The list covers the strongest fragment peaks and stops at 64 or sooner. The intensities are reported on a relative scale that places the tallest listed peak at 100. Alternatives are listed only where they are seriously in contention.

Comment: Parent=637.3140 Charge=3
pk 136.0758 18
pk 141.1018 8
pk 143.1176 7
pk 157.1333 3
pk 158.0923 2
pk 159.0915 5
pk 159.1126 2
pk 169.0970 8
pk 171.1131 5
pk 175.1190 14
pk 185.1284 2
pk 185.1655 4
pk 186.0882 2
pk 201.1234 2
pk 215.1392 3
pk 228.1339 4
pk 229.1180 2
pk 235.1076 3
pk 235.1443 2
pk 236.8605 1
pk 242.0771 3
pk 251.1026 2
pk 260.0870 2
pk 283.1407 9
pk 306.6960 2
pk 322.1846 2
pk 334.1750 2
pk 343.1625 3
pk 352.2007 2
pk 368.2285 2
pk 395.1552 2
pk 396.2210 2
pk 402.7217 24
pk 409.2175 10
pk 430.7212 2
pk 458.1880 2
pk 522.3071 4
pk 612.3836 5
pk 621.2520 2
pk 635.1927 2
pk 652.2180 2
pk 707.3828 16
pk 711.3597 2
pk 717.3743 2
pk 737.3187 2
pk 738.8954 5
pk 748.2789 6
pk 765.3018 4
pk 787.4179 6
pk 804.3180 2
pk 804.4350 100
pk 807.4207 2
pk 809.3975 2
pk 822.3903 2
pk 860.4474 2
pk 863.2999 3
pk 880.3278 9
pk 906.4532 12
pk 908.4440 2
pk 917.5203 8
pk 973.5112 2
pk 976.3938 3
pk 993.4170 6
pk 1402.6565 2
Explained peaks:
804.4350 y7
402.7217 y7^2
136.0758 imm Y
707.3828 y6
175.1190 y1
409.2175 y3
880.3278 b8
283.1407 internal-PAN
917.5203 y8
169.0970 internal-PA
141.1018 internal-PA-CO
993.4170 b9
787.4179 y7-NH3
748.2789 b7-NH3
522.3071 y4
228.1339 internal-NL
765.3018 b7
242.0771 b3-H2O
863.2999 b8-NH3
343.1625 internal-DNL
235.1076 internal-SF
976.3938 b9-NH3
229.1180 internal-LD
201.1234 internal-IS
458.1880 internal-DNLD
186.0882 internal-AN
396.2210 internal-LPAN
260.0870 b3
652.2180 b6
158.0923 y1-NH3
635.1927 b6-NH3
322.1846 y2
Putative IDs: {"GSDYDNLDILPANISFR": 0.99}
Modifications: none | Molecular formula: C84H128N22O29 | Theoretical neutral mass: 1908.9218 Da | Error: -0.8 ppm | Explained intensity: 76% | Backbone bonds with an ion: 11 of 16 | Species: Paracoccus denitrificans | Measured neutral mass: 1908.920 Da | Residues the ladder does not order: G1-D3, Y4-N6, A12-N13

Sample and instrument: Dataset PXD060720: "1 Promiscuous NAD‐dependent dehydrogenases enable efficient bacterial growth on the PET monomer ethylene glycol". Sampled organism(s): Paracoccus denitrificans SD1. Cell pellets lysed in detergent with heat and sonication, reduced (TCEP), alkylated (iodoacetamide), SP3 cleanup and tryptic digest, C18 desalting; nanoLC C18 reversed-phase, Orbitrap, data-independent acquisition. Sample details: material: cells. Proteins were digested with trypsin. Acquired on Orbitrap Exploris 480 with HCD.